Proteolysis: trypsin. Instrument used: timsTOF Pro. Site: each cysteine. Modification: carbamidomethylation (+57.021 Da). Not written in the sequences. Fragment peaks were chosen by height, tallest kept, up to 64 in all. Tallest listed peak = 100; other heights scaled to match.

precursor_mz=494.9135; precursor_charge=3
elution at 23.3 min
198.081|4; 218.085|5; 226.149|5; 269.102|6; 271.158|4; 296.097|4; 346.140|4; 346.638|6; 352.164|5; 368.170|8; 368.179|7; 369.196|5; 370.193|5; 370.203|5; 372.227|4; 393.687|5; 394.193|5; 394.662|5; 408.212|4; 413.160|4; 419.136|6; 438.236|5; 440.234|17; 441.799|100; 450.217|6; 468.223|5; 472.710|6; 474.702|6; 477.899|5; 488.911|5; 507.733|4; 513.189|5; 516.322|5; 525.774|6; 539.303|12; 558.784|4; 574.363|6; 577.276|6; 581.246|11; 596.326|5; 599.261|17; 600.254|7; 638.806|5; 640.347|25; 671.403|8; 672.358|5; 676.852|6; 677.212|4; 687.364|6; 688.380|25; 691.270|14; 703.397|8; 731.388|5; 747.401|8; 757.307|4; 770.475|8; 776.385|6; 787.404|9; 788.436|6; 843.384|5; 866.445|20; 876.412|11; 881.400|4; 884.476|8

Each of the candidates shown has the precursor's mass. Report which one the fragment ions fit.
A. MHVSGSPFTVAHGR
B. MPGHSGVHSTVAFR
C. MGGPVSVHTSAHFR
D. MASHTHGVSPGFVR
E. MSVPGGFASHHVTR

A (MHVSGSPFTVAHGR). b and y ion matches: 10 for A, 0 for B, 0 for C, 0 for D and 0 for E.

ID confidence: 99%
Fragment annotation: [(369.196, "y(3)"), (440.234, "y(4)"), (539.303, "y(5)"), (640.347, "y(6)"), (884.476, "y(8)"), (269.102, "b(2)"), (368.179, "b(3)"), (599.261, "b(6)"), (843.384, "b(8)"), (472.710, "b(9)^2+"), (581.246, "b(6)-18"), (488.911, "parent-18^3+")]